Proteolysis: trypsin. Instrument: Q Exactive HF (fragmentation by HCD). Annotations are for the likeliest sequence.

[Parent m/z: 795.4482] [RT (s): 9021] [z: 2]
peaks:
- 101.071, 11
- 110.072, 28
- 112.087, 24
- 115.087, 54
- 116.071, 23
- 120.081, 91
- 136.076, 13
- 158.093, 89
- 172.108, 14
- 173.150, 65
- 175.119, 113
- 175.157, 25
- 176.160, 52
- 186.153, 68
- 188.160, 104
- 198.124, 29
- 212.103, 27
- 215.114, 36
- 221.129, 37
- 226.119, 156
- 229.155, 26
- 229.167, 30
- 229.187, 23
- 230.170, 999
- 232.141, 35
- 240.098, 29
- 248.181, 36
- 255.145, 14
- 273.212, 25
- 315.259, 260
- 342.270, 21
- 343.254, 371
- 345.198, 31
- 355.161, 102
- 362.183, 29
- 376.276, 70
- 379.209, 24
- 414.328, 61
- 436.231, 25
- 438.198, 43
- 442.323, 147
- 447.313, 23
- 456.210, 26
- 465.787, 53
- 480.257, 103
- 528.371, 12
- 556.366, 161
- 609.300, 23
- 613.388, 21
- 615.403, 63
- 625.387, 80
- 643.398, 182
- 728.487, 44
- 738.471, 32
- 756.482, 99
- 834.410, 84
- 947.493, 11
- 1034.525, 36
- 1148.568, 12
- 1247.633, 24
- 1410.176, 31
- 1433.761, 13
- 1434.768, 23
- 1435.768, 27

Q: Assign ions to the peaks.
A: 175.119 (y1 +R), 232.141 (y2 +G), 379.209 (y3 +F), 480.257 (y4 +T), 609.300 (y5 +E), 834.410 (y7 +PQ), 947.493 (y8 +L), 1034.525 (y9 +S), 1148.568 (y10 +N), 1247.633 (y11 +V), 343.254 (b1 +[TMT6plex]-L), 442.323 (b2 +V), 556.366 (b3 +N), 643.398 (b4 +S), 756.482 (b5 +L), 158.093 (y1-NH3), 215.114 (y2-NH3), 362.183 (y3-NH3), 625.387 (b4-H2O), 738.471 (b5-H2O), 315.259 (a1), 414.328 (a2), 528.371 (a3), 615.403 (a4), 728.487 (a5), 198.124 (internal-PQ-CO), 226.119 (internal-PQ), 355.161 (internal-PQE), 456.210 (internal-PQET), 101.071 (imm. Q), 112.087 (imm. R-NH3), 120.081 (imm. F), 230.170 (intact tag)

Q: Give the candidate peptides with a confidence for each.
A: [TMT6plex]-LVNSLPQETFGR (99%)

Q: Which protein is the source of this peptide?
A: RNA helicase (EHUX00137_LOCUS38351, A0A7S3WXA2), residues 178 to 189; number of other genes with the same peptide: 1.

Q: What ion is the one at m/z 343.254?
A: m/z 343.254, ion b1, the first residue (L), charge 1+.

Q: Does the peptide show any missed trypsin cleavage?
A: It has none.